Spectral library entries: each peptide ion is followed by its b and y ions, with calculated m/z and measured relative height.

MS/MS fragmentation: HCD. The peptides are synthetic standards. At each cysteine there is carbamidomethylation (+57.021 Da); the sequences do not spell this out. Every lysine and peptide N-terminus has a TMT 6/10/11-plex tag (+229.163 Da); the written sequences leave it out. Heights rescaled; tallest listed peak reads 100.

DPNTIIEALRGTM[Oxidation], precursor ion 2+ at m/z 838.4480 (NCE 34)
    166.053;5 = y1
    345.197;100 = b1
    442.250;8 = b2
    556.293;5 = b3
    657.341;11 = b4
    664.345;5 = y6
    676.890;13 = b10 2+
    705.401;3 = b11 2+
    755.925;8 = b12 2+
    770.425;16 = b5
    793.387;3 = y7
    883.509;8 = b6
    906.471;3 = y8
    1012.551;11 = b7
    1083.588;8 = b8
    1196.672;5 = b9
    1331.699;16 = y12

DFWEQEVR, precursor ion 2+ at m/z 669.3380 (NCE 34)
    175.119;100 = y1
    274.187;57 = y2
    345.197;59 = b1
    403.230;5 = y3
    492.266;27 = b2
    531.289;26 = y4
    660.331;21 = y5
    678.345;33 = b3
    807.387;32 = b4
    846.410;9 = y6
    935.446;17 = b5
    993.479;26 = y7
    1064.489;25 = b6
    1163.557;7 = b7

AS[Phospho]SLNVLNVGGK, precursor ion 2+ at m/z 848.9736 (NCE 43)
    301.207;89 = b1
    376.276;78 = y1
    433.297;42 = y2
    468.206;5 = b2
    490.319;100 = y3
    555.238;3 = b3
    589.387;41 = y4
    782.365;8 = b5
    816.514;25 = y6
    881.433;3 = b6
    915.582;11 = y7
    1029.625;7 = y8
    1142.709;2 = y9

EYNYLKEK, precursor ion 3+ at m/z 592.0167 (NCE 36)
    359.213;68 = b1
    376.276;67 = y1
    431.792;22 = y3 2+
    488.334;27 = y4 2+
    505.318;48 = y2
    522.276;25 = b2
    569.865;32 = y5 2+
    626.887;36 = y6 2+
    635.366;33 = b6 2+
    636.319;48 = b3
    699.887;44 = b7 2+
    708.419;100 = y7 2+
    799.382;38 = b4
    862.576;24 = y3
    912.466;29 = b5
    975.660;15 = y4
    1138.724;7 = y5
    1252.767;5 = y6

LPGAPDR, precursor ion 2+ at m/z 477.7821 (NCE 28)
    175.119;85 = y1
    306.659;3 = y6 2+
    343.254;96 = b1
    387.199;3 = y3
    497.328;3 = b3
    515.257;1 = y5
    568.366;33 = b4
    612.310;100 = y6
    780.445;47 = b6

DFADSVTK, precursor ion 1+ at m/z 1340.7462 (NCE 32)
    345.197;18 = b1
    376.276;37 = y1
    477.323;50 = y2
    492.266;12 = b2
    563.303;9 = b3
    576.392;13 = y3
    663.424;100 = y4
    678.330;78 = b4
    765.362;37 = b5
    778.451;17 = y5
    849.488;10 = y6
    864.430;32 = b6
    965.478;20 = b7
    996.556;49 = y7

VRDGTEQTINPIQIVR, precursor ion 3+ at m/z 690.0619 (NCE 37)
    175.119;44 = y1
    243.174;3 = b2 2+
    274.187;9 = y2
    300.687;21 = b3 2+
    329.239;3 = b1
    363.237;12 = y6 2+
    379.722;4 = b5 2+
    387.271;10 = y3
    420.259;1 = y7 2+
    444.243;34 = b6 2+
    508.272;50 = b7 2+
    515.330;31 = y4
    558.796;72 = b8 2+
    600.367;4 = b3
    615.338;28 = b9 2+
    628.414;16 = y5
    672.359;88 = b10 2+
    720.886;9 = b11 2+
    725.467;100 = y6
    758.436;1 = b5
    777.428;10 = b12 2+
    839.510;72 = y7
    841.457;12 = b13 2+
    887.478;10 = b6
    897.999;3 = b14 2+
    947.533;6 = b15 2+
    952.594;21 = y8
    1015.537;7 = b7
    1053.641;13 = y9
    1116.585;12 = b8
    1181.700;6 = y10
    1229.669;3 = b9
    1343.712;7 = b10
    1468.812;3 = y13

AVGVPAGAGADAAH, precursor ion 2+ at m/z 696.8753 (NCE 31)
    156.077;100 = y1
    227.114;31 = y2
    298.151;23 = y3
    301.207;15 = b1
    400.276;15 = b2
    413.178;8 = y4
    457.297;15 = b3
    541.237;15 = y6
    556.366;85 = b4
    724.456;15 = b6
    781.477;8 = b7
    837.385;23 = y10
    852.514;8 = b8
    1095.600;15 = b11
    1166.637;15 = b12
    1237.674;23 = b13

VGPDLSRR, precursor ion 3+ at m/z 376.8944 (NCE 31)
    175.119;18 = y1
    209.630;3 = y3 2+
    266.172;100 = y4 2+
    329.239;10 = b1
    372.212;3 = y6 2+
    386.260;29 = b2
    400.722;11 = y7 2+
    418.252;4 = y3
    477.782;4 = b7 2+
    531.336;2 = y4
    598.340;44 = b4
    711.424;1 = b5
    800.437;1 = y7

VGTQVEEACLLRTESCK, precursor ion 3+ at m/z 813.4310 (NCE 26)
    329.239;58 = b1
    376.276;45 = y1
    386.260;19 = b2
    487.308;25 = b3
    505.269;6 = y6 2+
    536.306;13 = y2
    561.811;6 = y7 2+
    615.366;42 = b4
    618.353;6 = y8 2+
    623.338;49 = y3
    698.368;8 = y9 2+
    714.435;36 = b5
    733.886;49 = y10 2+
    752.381;25 = y4
    793.432;23 = b12 2+
    798.408;45 = y11 2+
    843.477;42 = b6
    853.429;53 = y5
    862.929;17 = y12 2+
    908.477;21 = b14 2+
    912.463;25 = y13 2+
    951.993;4 = b15 2+
    972.520;42 = b7
    976.493;15 = y14 2+
    1009.530;6 = y6
    1027.016;23 = y15 2+
    1032.009;8 = b16 2+
    1043.557;30 = b8
    1055.527;100 = y16 2+
    1122.614;6 = y7
    1203.588;23 = b9
    1235.698;4 = y8
    1316.672;11 = b10
    1395.729;9 = y9
    1466.766;11 = y10
    1595.808;6 = y11
    1724.851;8 = y12
    1823.919;4 = y13

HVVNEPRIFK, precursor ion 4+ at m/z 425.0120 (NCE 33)
    184.118;10 = b1 2+
    233.652;7 = b2 2+
    283.187;3 = b3 2+
    340.208;6 = b4 2+
    367.229;82 = b1
    376.276;12 = y1
    396.768;1 = y4 2+
    404.729;4 = b5 2+
    445.295;84 = y5 2+
    466.298;46 = b2
    509.816;9 = y6 2+
    523.344;6 = y2
    565.366;6 = b3
    566.837;100 = y7 2+
    616.372;36 = y8 2+
    636.428;6 = y3
    665.906;6 = y9 2+
    679.409;4 = b4